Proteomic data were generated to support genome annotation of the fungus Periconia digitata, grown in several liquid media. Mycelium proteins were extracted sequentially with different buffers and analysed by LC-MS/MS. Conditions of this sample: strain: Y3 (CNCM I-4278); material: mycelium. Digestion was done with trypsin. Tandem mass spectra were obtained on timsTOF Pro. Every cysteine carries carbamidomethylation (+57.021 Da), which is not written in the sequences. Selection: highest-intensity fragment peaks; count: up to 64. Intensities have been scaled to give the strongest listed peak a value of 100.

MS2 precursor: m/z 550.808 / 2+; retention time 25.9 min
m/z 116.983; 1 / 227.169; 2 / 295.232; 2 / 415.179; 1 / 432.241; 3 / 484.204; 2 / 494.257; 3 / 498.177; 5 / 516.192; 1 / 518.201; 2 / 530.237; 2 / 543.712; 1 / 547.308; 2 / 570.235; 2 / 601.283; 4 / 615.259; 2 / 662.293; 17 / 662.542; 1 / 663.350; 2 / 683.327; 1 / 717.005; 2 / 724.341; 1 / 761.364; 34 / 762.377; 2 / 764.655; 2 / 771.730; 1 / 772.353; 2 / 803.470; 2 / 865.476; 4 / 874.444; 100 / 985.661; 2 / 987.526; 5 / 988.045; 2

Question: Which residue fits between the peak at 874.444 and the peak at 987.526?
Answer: The gap amounts to 113.082; the matching residue is leucine or isoleucine (L/I) at residue mass 113.084.

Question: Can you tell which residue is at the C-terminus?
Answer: Lysine [K].

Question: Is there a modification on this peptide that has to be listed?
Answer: No, there is none to report.

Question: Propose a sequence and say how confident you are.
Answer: IILVDDGEVK 99%

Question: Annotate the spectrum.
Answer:
m/z 432.241: y4
m/z 530.237: y5-NH3
m/z 662.293: y6
m/z 761.364: y7
m/z 874.444: y8
m/z 987.526: y9

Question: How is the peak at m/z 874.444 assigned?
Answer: The peak at m/z 874.444 is the ion y8, which here means the last 8 residues (LVDDGEVK), charge 1+.

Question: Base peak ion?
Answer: The ion y8 accounts for m/z 874.444: the last 8 residues (LVDDGEVK), charge 1+.